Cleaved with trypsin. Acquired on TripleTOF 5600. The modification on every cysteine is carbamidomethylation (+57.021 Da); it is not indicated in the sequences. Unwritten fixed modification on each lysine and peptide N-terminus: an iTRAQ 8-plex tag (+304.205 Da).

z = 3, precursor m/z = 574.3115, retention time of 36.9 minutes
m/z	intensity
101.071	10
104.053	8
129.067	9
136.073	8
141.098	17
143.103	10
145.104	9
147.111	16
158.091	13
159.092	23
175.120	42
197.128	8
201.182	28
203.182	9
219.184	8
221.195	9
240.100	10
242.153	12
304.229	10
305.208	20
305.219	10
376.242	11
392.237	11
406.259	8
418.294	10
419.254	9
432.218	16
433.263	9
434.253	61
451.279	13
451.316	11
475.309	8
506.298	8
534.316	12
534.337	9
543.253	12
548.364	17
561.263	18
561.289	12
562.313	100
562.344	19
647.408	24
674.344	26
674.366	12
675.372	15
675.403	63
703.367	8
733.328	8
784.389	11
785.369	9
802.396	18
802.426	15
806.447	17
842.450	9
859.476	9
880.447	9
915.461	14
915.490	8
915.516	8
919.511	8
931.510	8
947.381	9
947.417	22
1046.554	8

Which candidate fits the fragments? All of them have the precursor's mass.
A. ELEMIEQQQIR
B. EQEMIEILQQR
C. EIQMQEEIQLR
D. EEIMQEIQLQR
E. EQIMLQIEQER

Select E (EQIMLQIEQER). Counting the matched b and y ions gives 2 for A, 3 for B, 5 for C, 2 for D and 11 for E.

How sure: 99%
Annotated peaks: 175.120 = y1 | 432.218 = y3 | 561.263 = y4 | 674.344 = y5 | 802.396 = y6 | 915.490 = y7 | 434.253 = b1 | 562.313 = b2 | 675.403 = b3 | 806.447 = b4 | 919.511 = b5 | 158.091 = y1-NH3 | 543.253 = y4-H2O | 784.389 = y6-H2O | 785.369 = y6-NH3 | 406.259 = a1 | 534.316 = a2 | 647.408 = a3 | 101.071 = imm. Q | 104.053 = imm. M